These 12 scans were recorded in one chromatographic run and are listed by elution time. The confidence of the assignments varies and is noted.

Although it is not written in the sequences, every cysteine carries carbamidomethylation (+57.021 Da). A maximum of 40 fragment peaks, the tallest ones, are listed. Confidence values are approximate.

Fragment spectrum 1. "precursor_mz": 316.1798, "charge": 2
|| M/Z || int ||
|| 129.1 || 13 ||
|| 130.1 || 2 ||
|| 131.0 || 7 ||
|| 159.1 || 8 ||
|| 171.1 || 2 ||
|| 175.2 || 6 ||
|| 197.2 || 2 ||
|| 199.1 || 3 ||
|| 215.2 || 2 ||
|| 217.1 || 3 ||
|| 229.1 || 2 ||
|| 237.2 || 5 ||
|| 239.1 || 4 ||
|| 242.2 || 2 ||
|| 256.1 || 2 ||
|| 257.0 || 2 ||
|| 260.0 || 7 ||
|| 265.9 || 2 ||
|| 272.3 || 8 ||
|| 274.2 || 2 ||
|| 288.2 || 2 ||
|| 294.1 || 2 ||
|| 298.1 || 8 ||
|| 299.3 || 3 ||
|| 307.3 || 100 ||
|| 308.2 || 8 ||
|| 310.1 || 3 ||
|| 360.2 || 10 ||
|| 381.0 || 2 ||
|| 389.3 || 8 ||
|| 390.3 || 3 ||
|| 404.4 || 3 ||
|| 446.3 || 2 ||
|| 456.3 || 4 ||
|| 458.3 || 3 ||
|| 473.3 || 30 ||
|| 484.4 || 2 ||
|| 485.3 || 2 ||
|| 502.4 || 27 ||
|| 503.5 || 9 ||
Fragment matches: no ion series assigned
Peptide call: not identified

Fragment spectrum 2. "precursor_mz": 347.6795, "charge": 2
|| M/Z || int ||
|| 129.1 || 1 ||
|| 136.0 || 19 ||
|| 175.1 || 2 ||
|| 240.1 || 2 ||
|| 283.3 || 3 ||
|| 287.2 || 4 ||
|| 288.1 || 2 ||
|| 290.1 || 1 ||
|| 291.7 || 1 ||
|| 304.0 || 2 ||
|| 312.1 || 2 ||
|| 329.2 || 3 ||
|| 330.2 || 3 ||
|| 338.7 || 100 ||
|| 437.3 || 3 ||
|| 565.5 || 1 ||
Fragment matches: no ion series assigned
Peptide call: no reliable match

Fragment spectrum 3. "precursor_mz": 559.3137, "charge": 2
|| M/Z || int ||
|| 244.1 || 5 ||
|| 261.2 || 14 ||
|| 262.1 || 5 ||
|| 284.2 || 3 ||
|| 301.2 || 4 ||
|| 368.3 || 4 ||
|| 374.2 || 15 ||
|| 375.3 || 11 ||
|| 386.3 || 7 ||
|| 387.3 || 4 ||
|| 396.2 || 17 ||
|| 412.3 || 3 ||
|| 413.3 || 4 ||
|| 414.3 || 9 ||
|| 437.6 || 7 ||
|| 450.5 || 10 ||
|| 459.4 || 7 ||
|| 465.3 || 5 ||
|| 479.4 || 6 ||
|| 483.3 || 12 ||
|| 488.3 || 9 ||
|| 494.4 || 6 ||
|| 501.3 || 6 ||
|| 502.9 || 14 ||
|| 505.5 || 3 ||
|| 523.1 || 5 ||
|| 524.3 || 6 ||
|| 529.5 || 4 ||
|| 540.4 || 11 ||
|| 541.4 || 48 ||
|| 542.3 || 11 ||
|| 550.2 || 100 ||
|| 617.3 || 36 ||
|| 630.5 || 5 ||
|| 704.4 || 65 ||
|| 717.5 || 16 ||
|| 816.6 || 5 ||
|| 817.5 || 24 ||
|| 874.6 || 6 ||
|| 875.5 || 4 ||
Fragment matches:
- y(2) +PK, 244.1
- y(4) +ER, 529.5
- y(5) +T, 630.5
- y(6) +S, 717.5
- y(7) +V, 816.6
- y(8)^2 +T, 459.4
- y(9)^2 +S, 502.9
- b(5), 488.3
- b(8) +TER, 874.6
- y(8)-H2O^2, 450.5
- b(3)-H2O, 284.2
- p-H2O^2, 550.2
- b(8) iso1, 875.5
Peptide call: ISTVSTERPK
Probability: 0.95

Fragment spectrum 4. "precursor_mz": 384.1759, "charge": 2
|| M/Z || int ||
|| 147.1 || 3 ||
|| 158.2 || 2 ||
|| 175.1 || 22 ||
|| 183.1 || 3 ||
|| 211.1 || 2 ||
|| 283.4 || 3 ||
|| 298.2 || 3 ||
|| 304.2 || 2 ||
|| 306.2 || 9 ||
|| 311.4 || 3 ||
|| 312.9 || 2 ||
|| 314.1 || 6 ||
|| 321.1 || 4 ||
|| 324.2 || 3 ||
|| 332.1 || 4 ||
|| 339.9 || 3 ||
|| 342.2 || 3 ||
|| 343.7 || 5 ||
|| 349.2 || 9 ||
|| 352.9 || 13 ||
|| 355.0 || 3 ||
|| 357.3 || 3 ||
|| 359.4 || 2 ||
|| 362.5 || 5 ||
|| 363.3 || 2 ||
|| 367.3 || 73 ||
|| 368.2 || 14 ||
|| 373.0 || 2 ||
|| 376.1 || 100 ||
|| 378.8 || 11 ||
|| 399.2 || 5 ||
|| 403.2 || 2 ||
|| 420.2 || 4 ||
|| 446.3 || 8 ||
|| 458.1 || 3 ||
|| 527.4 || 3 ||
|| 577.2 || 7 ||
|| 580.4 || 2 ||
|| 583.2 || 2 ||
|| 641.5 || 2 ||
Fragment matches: no ion series assigned
Peptide call: unassigned

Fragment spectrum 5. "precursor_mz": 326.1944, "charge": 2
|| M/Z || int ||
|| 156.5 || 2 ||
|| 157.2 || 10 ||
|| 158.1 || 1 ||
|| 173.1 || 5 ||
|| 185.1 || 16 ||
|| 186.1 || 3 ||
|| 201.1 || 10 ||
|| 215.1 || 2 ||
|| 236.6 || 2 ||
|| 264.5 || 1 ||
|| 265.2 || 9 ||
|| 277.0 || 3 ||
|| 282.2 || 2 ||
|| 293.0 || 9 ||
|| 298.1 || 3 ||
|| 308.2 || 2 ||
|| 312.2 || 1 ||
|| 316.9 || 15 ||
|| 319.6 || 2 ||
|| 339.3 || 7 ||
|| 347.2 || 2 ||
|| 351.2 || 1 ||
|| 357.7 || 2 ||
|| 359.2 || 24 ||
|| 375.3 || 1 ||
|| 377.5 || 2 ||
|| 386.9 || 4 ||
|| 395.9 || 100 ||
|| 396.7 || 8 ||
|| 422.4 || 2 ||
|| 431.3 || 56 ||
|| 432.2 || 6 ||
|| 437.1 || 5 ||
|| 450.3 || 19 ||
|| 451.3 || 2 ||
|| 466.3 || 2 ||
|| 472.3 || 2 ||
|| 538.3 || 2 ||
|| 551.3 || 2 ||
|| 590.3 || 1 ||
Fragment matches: no ion series assigned
Peptide call: no confident match

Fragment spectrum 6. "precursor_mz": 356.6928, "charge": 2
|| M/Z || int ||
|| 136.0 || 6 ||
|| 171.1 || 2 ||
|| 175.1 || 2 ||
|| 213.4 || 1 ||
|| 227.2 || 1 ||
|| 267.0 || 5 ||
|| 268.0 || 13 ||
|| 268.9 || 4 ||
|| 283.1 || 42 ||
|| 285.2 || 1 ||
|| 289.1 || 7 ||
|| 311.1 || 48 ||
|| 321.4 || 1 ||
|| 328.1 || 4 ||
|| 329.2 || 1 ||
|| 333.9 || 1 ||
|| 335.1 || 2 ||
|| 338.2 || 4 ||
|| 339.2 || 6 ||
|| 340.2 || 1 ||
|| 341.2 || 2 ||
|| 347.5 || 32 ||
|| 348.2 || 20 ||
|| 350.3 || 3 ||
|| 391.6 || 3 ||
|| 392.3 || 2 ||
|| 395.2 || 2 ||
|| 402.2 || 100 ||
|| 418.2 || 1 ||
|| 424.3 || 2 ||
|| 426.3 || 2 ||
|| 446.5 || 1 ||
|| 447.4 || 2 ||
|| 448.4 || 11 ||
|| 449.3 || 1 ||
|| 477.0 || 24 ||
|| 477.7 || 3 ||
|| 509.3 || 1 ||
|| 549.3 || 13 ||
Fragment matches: no ion series assigned
Peptide call: unassigned

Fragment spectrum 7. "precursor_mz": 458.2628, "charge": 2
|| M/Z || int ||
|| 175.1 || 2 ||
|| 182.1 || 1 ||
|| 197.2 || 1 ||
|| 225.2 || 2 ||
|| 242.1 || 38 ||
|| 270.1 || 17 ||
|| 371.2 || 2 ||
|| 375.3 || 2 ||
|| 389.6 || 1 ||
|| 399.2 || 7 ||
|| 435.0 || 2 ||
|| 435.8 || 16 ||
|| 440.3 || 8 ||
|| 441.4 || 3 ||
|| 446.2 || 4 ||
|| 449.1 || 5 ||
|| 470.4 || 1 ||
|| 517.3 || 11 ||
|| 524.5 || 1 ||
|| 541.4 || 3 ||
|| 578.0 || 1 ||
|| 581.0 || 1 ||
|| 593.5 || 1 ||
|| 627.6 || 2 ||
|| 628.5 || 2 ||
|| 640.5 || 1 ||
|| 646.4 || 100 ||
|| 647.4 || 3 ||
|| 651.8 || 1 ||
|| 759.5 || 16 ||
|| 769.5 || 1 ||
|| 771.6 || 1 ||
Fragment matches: no ion series assigned
Peptide call: unknown

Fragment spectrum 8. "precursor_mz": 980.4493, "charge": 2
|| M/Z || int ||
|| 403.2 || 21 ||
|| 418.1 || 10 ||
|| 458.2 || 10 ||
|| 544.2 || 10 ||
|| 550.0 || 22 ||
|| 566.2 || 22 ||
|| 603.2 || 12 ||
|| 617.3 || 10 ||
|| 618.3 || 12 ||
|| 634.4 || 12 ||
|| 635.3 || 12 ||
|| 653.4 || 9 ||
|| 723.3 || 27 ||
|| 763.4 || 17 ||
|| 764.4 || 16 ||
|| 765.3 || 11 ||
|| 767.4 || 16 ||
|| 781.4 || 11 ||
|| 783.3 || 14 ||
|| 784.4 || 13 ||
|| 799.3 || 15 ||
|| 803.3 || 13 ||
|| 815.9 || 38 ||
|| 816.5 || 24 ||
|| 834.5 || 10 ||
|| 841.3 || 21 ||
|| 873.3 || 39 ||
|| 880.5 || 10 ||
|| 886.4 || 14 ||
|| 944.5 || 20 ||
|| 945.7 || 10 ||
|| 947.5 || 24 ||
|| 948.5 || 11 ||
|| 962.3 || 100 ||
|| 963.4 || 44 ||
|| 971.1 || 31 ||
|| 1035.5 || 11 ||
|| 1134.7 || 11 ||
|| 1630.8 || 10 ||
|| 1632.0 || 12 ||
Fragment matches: no ion series assigned
Peptide call: unassigned

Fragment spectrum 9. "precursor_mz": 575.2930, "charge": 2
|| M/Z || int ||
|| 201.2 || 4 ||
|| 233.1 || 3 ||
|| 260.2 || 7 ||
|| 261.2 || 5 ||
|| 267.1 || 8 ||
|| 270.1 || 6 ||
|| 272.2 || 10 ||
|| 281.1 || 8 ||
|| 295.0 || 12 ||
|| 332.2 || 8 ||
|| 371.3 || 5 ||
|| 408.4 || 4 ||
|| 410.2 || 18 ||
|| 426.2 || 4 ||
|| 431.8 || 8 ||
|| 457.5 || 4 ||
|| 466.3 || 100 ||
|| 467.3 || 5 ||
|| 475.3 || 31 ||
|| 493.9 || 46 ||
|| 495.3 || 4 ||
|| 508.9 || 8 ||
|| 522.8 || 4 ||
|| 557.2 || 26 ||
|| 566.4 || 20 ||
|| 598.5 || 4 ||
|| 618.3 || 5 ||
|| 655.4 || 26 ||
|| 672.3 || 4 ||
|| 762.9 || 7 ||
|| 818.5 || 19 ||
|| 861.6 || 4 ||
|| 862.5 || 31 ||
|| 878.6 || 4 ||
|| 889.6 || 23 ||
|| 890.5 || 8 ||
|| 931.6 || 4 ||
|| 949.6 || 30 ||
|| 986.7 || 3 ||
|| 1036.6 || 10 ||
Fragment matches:
- y(7), 862.5
- y(7)^2, 431.8
- y(8) +S, 949.6
- y(8)^2, 475.3
- y(9) +S, 1036.6
- b(2) +IS, 201.2
- b(8), 890.5
- y(8)-H2O, 931.6
- y(8)-H2O^2, 466.3
- b(3)-H2O, 270.1
- p-H2O^2, 566.4
Peptide call: ISSPFNEDLK
Probability: 0.85

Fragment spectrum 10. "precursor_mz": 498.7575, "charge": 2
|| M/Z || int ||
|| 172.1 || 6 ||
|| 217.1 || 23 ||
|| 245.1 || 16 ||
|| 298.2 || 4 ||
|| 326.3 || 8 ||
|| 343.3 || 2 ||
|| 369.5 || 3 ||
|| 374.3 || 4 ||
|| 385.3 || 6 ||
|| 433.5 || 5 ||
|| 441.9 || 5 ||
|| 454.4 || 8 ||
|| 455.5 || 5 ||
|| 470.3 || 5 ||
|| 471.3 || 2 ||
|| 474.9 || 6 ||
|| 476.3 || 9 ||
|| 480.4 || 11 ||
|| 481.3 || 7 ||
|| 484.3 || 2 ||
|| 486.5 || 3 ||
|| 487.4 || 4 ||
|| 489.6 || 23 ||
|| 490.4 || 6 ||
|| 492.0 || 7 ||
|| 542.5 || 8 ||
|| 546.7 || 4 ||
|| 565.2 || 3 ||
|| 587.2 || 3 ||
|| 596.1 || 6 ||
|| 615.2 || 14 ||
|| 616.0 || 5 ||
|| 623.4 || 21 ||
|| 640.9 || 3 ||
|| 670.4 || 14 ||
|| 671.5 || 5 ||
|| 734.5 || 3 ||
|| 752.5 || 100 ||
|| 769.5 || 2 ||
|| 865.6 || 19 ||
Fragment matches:
- y(4), 476.3
- y(5) +F, 623.4
- y(6) +E, 752.5
- y(7) +L, 865.6
- y(7)^2, 433.5
- b(2) +ML, 245.1
- b(3) +E, 374.3
- y(3)-H2O, 343.3
- y(6)-H2O, 734.5
- a(2), 217.1
- p-H2O^2, 489.6
Peptide call: MLEFDTIK
Probability: 0.80

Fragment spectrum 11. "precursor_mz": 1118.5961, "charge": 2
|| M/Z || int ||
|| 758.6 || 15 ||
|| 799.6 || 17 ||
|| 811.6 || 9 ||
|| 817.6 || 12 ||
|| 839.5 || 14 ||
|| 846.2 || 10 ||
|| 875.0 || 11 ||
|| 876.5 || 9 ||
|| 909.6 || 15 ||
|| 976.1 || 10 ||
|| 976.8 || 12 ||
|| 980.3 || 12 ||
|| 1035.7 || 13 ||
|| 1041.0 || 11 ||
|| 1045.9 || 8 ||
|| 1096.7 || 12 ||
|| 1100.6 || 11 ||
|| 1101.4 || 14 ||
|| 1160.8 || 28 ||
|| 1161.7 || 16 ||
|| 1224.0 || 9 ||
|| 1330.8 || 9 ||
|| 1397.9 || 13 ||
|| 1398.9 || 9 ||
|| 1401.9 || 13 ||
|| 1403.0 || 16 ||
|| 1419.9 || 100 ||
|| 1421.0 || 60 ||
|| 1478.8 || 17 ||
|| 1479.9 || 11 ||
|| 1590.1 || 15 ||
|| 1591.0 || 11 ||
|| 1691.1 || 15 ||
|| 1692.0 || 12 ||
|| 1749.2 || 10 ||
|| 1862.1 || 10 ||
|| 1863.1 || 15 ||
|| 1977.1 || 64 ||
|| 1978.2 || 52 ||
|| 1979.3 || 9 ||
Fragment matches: no ion series assigned
Peptide call: no peptide assigned

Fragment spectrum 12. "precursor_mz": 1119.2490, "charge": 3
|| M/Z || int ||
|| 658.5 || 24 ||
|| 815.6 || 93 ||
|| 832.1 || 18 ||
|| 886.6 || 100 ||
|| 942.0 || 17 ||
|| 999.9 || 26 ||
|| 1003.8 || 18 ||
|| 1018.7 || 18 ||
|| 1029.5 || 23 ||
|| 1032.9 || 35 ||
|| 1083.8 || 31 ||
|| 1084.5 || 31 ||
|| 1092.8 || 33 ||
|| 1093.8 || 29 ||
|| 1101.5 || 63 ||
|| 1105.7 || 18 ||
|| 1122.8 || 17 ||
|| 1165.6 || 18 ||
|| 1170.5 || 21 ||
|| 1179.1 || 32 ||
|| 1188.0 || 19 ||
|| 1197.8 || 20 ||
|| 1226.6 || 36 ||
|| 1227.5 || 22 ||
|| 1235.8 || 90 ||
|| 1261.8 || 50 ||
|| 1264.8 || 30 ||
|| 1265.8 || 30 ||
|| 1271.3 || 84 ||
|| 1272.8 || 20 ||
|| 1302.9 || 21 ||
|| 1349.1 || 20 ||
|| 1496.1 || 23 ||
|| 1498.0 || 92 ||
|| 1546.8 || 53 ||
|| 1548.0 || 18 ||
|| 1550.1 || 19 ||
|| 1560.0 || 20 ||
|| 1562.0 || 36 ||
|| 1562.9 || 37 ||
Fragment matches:
- y(7), 815.6
- y(8) +A, 886.6
- y(21)^2, 1084.5
- b(6), 658.5
- b(11), 1302.9
- b(14) +GTV, 1560.0
- b(19)^2, 1029.5
- b(21)^2 +AD, 1122.8
- b(22)^2 +I, 1179.1
- b(23)^2 +L, 1235.8
- b(24)^2 +A, 1271.3
- b(28)^2, 1498.0
- y(20)-H2O^2, 1018.7
Peptide call: LYLPNGMWDVLGTVGQELAADILAPQDISQK
Probability: 0.90

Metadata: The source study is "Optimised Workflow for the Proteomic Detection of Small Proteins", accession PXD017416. The biological source of the sample is Bacillus subtilis subsp. subtilis str. 168. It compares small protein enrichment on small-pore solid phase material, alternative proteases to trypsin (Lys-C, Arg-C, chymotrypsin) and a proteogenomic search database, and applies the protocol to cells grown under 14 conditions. Experimental condition: strain: 168 trp+; material: cells; extract: trypsin digest; method: LTQ Orbitrap Elite, CID. Enzyme: trypsin. Fragmented by CID. Expect fragment mass errors of up to 0.5 m/z.